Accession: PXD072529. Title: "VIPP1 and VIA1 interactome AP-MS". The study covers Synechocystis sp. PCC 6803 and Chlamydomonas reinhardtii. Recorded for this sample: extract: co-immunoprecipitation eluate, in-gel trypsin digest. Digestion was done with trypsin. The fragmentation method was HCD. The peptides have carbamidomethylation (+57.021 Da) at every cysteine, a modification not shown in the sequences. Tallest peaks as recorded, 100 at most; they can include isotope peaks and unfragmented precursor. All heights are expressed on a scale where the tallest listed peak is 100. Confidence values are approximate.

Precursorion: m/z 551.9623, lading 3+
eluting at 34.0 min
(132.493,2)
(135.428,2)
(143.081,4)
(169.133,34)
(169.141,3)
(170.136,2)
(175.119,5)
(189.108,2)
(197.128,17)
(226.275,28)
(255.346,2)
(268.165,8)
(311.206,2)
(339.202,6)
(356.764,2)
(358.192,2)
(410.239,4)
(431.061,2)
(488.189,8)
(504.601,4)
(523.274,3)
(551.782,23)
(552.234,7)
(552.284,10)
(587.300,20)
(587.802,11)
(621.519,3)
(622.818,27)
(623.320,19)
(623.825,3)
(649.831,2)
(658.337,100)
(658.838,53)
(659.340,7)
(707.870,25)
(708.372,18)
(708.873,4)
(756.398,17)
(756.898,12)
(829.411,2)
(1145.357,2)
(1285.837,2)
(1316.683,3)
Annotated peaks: b(2)+ (143.081), int. PV-CO (169.133), int. PV-CO M+1 (170.136), y(1)+ (175.119), int. PV (197.128), int. APV (268.165), a(4)+ (311.206), b(4)+ (339.202), b(5)+ (410.239), y(16)+++ (504.601), y(10)++ (523.274), y(12)++ (587.300), y(12)++ M+1 (587.802), y(13)++ (622.818), y(13)++ M+1 (623.320), y(13)++ M+2 (623.825), y(14)++ (658.337), y(14)++ M+1 (658.838), y(14)++ M+2 (659.340), y(15)++ (707.870), y(15)++ M+1 (708.372), y(15)++ M+2 (708.873), y(16)++ (756.398), y(16)++ M+1 (756.898), y(7)-NH3+ (829.411)
Putative peptide: AAPVAAAGAGASAEEVRR, probability 90%
PTMs: none
Error: +3.4 ppm
Source protein: C2 NT-type domain-containing protein (CHLRE_09g392655v5, A0A2K3DEA8)
Residues: 2078-2095
Precursor neutral mass: 1652.865 Da
Order not shown by the fragments: A7-G8, A9-R17